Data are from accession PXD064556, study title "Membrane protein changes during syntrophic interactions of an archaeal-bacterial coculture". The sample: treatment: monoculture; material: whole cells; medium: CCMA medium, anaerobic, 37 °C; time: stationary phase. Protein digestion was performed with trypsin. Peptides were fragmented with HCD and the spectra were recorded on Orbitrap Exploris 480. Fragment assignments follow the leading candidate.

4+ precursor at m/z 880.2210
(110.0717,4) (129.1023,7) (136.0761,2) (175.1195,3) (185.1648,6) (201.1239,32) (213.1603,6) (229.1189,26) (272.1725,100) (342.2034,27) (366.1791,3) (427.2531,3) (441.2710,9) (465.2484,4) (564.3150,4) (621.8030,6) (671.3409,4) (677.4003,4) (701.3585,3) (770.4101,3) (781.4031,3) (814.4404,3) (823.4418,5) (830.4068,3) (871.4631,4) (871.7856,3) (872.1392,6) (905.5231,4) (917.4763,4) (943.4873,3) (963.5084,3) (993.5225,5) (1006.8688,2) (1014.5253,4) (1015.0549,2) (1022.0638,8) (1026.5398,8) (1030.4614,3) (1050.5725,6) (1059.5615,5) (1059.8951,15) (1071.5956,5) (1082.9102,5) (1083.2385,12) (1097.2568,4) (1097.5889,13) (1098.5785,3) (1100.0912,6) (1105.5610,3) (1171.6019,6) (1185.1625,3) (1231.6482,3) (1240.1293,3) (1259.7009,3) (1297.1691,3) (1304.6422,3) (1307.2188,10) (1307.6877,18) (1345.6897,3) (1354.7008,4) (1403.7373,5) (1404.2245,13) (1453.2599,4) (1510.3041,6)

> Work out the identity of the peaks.
- y1, 175.1195
- y2, 272.1725
- y6, 701.3585
- y7, 830.4068
- y8, 943.4873
- y9, 1014.5253
- y23+++, 871.7856
- y24+++, 917.4763
- y26+++, 993.5225
- y27+++, 1026.5398
- y28+++, 1059.5615
- y29+++, 1097.2568
- b2, 229.1189
- b3, 342.2034
- b4, 441.2710
- b8, 905.5231
- b12, 1345.6897
- b27+++, 1006.8688
- b29+++, 1082.9102
- b17-NH3++, 963.5084
- a2, 201.1239
- LV-CO internal, 185.1648
- LV internal, 213.1603
- DLH internal, 366.1791
- LVVD internal, 427.2531
- VDLH internal, 465.2484
- immonium H, 110.0717
- immonium Y, 136.0761
- y28+++ isotope, 1059.8951
- b29+++ isotope, 1083.2385
- y29+++ isotope, 1097.5889

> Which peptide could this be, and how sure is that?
{"DILVVDLHPVEDEINKLAQYAKALENSLDPR": "99%"}

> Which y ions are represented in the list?
y1, y2, y6, y7, y8, y9, y23, y24, y26, y27, y28 and y29.

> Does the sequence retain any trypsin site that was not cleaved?
Cleavage did not occur after K16 and K22; the total is 2.

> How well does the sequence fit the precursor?
The calculated m/z comes out at 880.2189, for an error of +2.4 ppm.